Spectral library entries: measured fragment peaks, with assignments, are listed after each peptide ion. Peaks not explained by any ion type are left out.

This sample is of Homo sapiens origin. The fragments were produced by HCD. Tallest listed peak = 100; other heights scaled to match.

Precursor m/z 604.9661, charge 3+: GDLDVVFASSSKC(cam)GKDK
120.081	91	Imm-F
129.102	100	y1-H2O
130.086	14	y1-NH3
145.060	23	a2
147.113	22	y1
171.149	26	internal VV-CO
173.055	36	b2
187.107	53	y3-NH3^2
191.117	26	internal FA-CO
199.144	17	internal VV
201.123	40	internal DL-CO
215.102	69	internal DV
219.114	19	internal FA
219.149	47	internal VF-CO
229.118	52	internal DL
247.144	30	internal VF
262.139	25	y2
286.139	17	b3
314.170	32	internal DVV
328.187	19	internal LDV
401.166	31	b4
447.258	14	y4
455.220	16	y8^2
498.742	22	y9^2
500.231	13	b5
534.262	28	y10^2
598.784	16	y11-H2O^2
607.285	33	y5
607.794	57	y11^2
648.318	13	y12-H2O^2
657.330	41	y12^2
706.861	14	y13^2
707.364	15	y13^2 iso1
764.372	16	y14^2
764.877	18	y14^2 iso1
822.414	25	y7
909.441	31	y8
996.475	70	y9
1067.513	66	y10
1214.584	39	y11
P(correct): 99%

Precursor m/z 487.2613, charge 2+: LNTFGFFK
84.081	3	Imm-K-NH3
86.097	100	Imm-L/I
87.056	4	Imm-N
120.081	26	Imm-F
129.102	7	y1-H2O
130.087	3	y1-NH3
147.113	10	y1
200.139	4	a2
211.107	5	b2-NH3
216.097	1	internal NT
221.128	8	internal TF-CO
228.135	10	b2
231.112	10	internal TF-H2O
249.123	6	internal TF
276.171	1	y2-H2O
294.181	10	y2
311.170	1	b3-H2O
329.180	1	b3
352.165	2	internal FGF
421.712	1	y7-H2O^2
422.211	2	y7-NH3^2
441.247	2	y3
458.240	2	b4-H2O
498.270	15	y4
645.336	8	y5
746.385	12	y6
842.418	3	y7-H2O
843.404	6	y7-NH3
860.432	10	y7
P(correct): 99%

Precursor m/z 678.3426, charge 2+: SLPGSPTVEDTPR
145.060	5	internal GS
155.081	36	internal PG
173.128	47	a2
175.119	10	y1
224.102	14	internal PGS-H2O
242.113	62	internal PGS
272.171	15	y2
373.217	44	y3
457.733	35	y8^2
488.245	24	y4
492.240	77	y9-H2O^2
578.280	51	y11^2
617.288	58	y5
716.356	30	y6
817.409	30	y7
914.456	100	y8
1001.479	23	y9
1058.504	30	y10
1155.562	12	y11
P(correct): 99%